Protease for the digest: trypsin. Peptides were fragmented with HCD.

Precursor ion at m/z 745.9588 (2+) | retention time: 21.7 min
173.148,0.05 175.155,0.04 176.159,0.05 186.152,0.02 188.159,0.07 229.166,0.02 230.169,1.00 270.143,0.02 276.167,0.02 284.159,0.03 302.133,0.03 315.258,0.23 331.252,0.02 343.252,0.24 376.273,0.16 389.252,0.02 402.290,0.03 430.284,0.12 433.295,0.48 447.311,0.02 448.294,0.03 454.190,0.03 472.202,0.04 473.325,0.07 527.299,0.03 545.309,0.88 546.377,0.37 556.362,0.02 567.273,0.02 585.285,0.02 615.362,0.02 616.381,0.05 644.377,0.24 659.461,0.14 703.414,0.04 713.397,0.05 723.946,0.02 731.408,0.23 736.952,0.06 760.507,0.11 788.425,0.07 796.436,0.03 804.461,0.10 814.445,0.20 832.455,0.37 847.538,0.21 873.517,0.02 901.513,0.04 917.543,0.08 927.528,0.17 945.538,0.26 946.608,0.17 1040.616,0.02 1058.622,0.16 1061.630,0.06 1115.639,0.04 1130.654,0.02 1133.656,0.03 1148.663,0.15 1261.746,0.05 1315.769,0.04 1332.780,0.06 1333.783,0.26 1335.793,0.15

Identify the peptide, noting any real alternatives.
[+229.1629]-LSDVSTIIGK[+229.1629], 0.99

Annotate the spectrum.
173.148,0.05 [n/a] 175.155,0.04 [n/a] 176.159,0.05 [n/a] 186.152,0.02 [n/a] 188.159,0.07 [n/a] 229.166,0.02 [n/a] 230.169,1.00 [whole tag] 270.143,0.02 [n/a] 276.167,0.02 [n/a] 284.159,0.03 [n/a] 302.133,0.03 [internal SDV] 315.258,0.23 [a1] 331.252,0.02 [n/a] 343.252,0.24 [b1] 376.273,0.16 [y1] 389.252,0.02 [n/a] 402.290,0.03 [a2] 430.284,0.12 [b2] 433.295,0.48 [y2] 447.311,0.02 [n/a] 448.294,0.03 [n/a] 454.190,0.03 [n/a] 472.202,0.04 [n/a] 473.325,0.07 [n/a] 527.299,0.03 [b3-H2O] 545.309,0.88 [b3] 546.377,0.37 [y3] 556.362,0.02 [n/a] 567.273,0.02 [n/a] 585.285,0.02 [n/a] 615.362,0.02 [n/a] 616.381,0.05 [a4] 644.377,0.24 [b4] 659.461,0.14 [y4] 703.414,0.04 [a5] 713.397,0.05 [b5-H2O] 723.946,0.02 [n/a] 731.408,0.23 [b5] 736.952,0.06 [prec-H2O²⁺] 760.507,0.11 [y5] 788.425,0.07 [n/a] 796.436,0.03 [n/a] 804.461,0.10 [a6] 814.445,0.20 [b6-H2O] 832.455,0.37 [b6] 847.538,0.21 [y6] 873.517,0.02 [n/a] 901.513,0.04 [n/a] 917.543,0.08 [a7] 927.528,0.17 [b7-H2O] 945.538,0.26 [b7] 946.608,0.17 [y7] 1040.616,0.02 [b8-H2O] 1058.622,0.16 [b8] 1061.630,0.06 [y8] 1115.639,0.04 [b9] 1130.654,0.02 [y9-H2O] 1133.656,0.03 [n/a] 1148.663,0.15 [y9] 1261.746,0.05 [n/a] 1315.769,0.04 [n/a] 1332.780,0.06 [n/a] 1333.783,0.26 [n/a] 1335.793,0.15 [n/a]

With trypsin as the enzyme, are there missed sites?
None present.

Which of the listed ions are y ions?
y1, y2, y3, y4, y5, y6, y7, y8 and y9.

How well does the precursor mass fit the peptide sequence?
The calculated m/z comes out at 745.9633, for an error of -6.1 ppm.